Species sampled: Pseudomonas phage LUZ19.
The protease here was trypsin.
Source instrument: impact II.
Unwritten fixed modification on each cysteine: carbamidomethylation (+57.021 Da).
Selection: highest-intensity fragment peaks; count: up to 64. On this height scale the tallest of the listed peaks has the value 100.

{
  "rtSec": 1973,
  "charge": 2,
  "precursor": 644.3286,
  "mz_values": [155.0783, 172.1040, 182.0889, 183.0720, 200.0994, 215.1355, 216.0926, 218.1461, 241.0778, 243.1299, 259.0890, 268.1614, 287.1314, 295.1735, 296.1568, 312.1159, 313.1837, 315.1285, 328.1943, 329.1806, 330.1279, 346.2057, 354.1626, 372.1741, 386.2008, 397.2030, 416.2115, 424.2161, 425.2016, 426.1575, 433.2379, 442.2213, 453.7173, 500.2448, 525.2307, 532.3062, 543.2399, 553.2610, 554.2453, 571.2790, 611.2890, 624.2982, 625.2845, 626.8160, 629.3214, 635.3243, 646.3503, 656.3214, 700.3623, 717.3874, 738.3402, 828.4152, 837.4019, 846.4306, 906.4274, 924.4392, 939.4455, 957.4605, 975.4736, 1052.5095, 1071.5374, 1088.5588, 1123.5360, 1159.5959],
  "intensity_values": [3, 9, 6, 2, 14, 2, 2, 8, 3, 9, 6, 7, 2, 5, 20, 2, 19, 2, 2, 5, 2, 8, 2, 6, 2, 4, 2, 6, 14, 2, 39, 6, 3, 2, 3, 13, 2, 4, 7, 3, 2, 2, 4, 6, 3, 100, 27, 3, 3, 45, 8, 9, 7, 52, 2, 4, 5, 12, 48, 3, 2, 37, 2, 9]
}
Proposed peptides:
- QALEEANVSQAK (confidence 99%)
Precursor error: -3.1 ppm
Backbone bonds with an ion: 10 of 11
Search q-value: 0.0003
From protein: Internal virion protein (gp37, A9J7C5)
Organism: Pseudomonas phage
Order not fixed by the main ion series: A11-K12
Ions assigned:
| m/z | ion |
|---|---|
| 218.1461 | y2 |
| 346.2057 | y3 |
| 433.2379 | y4 |
| 532.3062 | y5 |
| 646.3503 | y6 |
| 717.3874 | y7 |
| 846.4306 | y8 |
| 975.4736 | y9 |
| 1088.5588 | y10 |
| 1159.5959 | y11 |
| 200.0994 | b2 |
| 313.1837 | b3 |
| 442.2213 | b4 |
| 571.2790 | b5 |
| 328.1943 | y3-H2O |
| 329.1806 | y3-NH3 |
| 416.2115 | y4-NH3 |
| 629.3214 | y6-NH3 |
| 700.3623 | y7-NH3 |
| 828.4152 | y8-H2O |
| 957.4605 | y9-H2O |
| 1071.5374 | y10-NH3 |
| 182.0889 | b2-H2O |
| 295.1735 | b3-H2O |
| 296.1568 | b3-NH3 |
| 424.2161 | b4-H2O |
| 425.2016 | b4-NH3 |
| 553.2610 | b5-H2O |
| 554.2453 | b5-NH3 |
| 624.2982 | b6-H2O |
| 625.2845 | b6-NH3 |
| 738.3402 | b7-H2O |
| 837.4019 | b8-H2O |
| 924.4392 | b9-H2O |
| 1052.5095 | b10-H2O |
| 1123.5360 | b11-H2O |
| 635.3243 | precursor-H2O^2 |
| 259.0890 | EE internal |
| 287.1314 | SQA internal |
| 312.1159 | EEA-H2O internal |
| 315.1285 | EAN internal |
| 330.1279 | EEA internal |
| 354.1626 | LEE-H2O internal |
| 372.1741 | LEE internal |
| 386.2008 | VSQA internal |